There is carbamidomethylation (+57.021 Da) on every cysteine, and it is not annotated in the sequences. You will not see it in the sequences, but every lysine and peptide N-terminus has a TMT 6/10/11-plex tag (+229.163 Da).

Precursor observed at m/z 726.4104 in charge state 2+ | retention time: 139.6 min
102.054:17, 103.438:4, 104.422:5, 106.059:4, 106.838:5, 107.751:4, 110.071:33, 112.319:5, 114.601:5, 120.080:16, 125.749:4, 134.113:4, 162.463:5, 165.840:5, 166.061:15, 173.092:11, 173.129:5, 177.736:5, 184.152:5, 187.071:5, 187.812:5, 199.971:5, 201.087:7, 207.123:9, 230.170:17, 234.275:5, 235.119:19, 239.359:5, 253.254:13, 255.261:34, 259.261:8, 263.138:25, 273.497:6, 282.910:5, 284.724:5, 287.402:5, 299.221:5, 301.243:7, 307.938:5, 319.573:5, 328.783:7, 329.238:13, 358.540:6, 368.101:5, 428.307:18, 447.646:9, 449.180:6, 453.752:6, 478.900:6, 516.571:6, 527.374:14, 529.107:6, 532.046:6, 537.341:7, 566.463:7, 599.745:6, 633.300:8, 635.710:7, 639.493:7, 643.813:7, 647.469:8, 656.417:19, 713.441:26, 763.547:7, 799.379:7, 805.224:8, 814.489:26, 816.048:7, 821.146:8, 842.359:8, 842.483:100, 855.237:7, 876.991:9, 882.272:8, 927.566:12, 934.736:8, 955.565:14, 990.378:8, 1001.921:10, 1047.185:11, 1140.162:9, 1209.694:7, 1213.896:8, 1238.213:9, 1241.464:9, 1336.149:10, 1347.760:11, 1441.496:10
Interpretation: VVVEGELPHPF (prob. 99%)
PTMs: only the fixed ones
Theoretical neutral mass: 1450.8023 Da
Bond coverage: 8 of 10
Peptide ends: one end was not made by the enzyme
Fragment assignments:
  263.138 y2
  329.238 b1
  428.307 b2
  527.374 b3
  656.417 b4
  713.441 b5
  842.483 b6
  955.565 b7
  301.243 a1
  814.489 a6
  927.566 a7
  102.054 imm(E)
  110.071 imm(H)
  120.080 imm(F)
  230.170 intact tag

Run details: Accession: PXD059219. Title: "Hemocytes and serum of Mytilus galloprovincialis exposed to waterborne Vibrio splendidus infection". The sample was sourced from Mytilus galloprovincialis. Hemolymph pools centrifuged into hemocytes and serum; urea/thiourea/CHAPS lysis, acetone precipitation, TCEP/IAA, trypsin digestion; TMT-10plex labelling (5 control, 5 infected), high-pH reversed-phase fractionation into 8 fractions; nanoLC-MS/MS on LTQ-Orbitrap Elite. Digestion enzyme: trypsin. Acquisition was done on LTQ Orbitrap Elite.